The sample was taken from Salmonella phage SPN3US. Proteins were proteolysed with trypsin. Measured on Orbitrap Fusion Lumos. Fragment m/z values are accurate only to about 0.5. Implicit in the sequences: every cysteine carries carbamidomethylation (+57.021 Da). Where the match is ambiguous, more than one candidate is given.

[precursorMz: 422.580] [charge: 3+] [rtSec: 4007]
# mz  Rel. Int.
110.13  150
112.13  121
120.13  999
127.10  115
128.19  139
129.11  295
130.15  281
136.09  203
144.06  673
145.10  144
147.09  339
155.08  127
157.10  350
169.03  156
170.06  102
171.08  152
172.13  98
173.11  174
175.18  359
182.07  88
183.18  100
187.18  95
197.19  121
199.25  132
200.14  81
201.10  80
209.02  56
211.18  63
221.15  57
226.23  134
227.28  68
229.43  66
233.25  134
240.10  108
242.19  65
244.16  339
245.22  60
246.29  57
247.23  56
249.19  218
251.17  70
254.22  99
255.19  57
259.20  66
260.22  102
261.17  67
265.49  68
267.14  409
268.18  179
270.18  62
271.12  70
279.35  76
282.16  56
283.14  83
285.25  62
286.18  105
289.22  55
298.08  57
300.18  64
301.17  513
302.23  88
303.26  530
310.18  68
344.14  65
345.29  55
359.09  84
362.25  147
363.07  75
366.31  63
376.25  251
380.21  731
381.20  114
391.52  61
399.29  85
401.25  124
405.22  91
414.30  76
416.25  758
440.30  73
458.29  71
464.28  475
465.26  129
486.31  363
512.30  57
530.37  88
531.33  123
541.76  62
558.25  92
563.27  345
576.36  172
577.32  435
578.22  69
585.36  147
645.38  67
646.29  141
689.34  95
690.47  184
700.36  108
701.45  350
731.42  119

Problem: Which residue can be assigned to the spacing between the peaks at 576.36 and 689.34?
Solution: Delta = 112.98; match: leucine or isoleucine (L/I) (residue mass 113.08).

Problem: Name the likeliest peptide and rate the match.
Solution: EHIPVLIYGPK
Confidence: 0.99

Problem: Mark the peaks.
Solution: y1 (147.09) | y2 (244.16) | y3 (301.17) | y4 (464.28) | y5 (577.32) | y6 (690.47) | b2 (267.14) | b3 (380.21) | b5 (576.36) | b6 (689.34) | y1-18 (129.11) | Imm-H (110.13) | Imm-Y (136.09) | b3 13C (381.20) | y4 13C (465.26) | y5 13C (578.22)

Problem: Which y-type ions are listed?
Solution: y1, y2, y3, y4, y5 and y6.

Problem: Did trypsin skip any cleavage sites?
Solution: Missed sites: 0.

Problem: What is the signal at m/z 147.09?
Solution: The annotation at m/z 147.09 is y1, which stands for the last residue (K), charge 1+.